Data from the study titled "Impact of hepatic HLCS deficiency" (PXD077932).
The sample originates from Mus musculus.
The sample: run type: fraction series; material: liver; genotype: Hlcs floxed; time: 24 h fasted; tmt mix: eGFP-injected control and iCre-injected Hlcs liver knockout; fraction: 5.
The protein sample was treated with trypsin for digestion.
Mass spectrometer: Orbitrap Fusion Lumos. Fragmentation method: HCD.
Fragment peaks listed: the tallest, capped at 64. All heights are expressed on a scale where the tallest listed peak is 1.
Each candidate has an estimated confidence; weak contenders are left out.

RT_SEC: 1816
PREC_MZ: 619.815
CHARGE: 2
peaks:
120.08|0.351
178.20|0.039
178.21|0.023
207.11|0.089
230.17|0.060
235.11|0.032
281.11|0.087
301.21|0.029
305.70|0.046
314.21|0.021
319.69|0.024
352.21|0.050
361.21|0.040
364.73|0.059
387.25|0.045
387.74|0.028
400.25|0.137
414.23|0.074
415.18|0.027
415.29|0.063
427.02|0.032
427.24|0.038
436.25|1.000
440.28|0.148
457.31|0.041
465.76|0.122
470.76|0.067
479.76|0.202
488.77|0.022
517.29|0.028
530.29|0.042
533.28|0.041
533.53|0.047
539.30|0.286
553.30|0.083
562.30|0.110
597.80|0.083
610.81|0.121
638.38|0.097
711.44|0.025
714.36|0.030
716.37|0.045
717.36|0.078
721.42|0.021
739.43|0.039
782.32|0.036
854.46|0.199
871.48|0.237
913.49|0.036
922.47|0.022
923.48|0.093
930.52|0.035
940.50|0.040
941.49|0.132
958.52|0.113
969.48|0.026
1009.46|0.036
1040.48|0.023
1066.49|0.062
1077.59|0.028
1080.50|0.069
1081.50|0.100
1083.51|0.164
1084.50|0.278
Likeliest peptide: (+229.16)-ARPTTDSFD (prob. 0.95)
Formula: C50[13C]4H84N13[15N]O19; Monoisotopic mass: 1237.6142 Da; Share of listed intensity explained: 56%; Bond coverage: 5 of 8; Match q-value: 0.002; Precursor neutral mass: 1237.615 Da; Peptide ends: one end was not made by the enzyme
Labelled peaks: 281.11 is y2, 782.32 is y7, 301.21 is b1, 457.31 is b2, 871.48 is b6, 436.25 is b6^2, 958.52 is b7, 479.76 is b7^2, 553.30 is b8^2, 440.28 is b2-NH3, 638.38 is b4-NH3, 319.69 is b4-NH3^2, 739.43 is b5-NH3, 854.46 is b6-NH3, 427.24 is b6-H2O^2, 940.50 is b7-H2O, 941.49 is b7-NH3, 470.76 is b7-H2O^2, 930.52 is a7, 610.81 is prec-H2O^2, 207.11 is int(SF-CO), 235.11 is int(SF), 415.18 is int(PTTD), 120.08 is imm(F), 230.17 is cleaved tag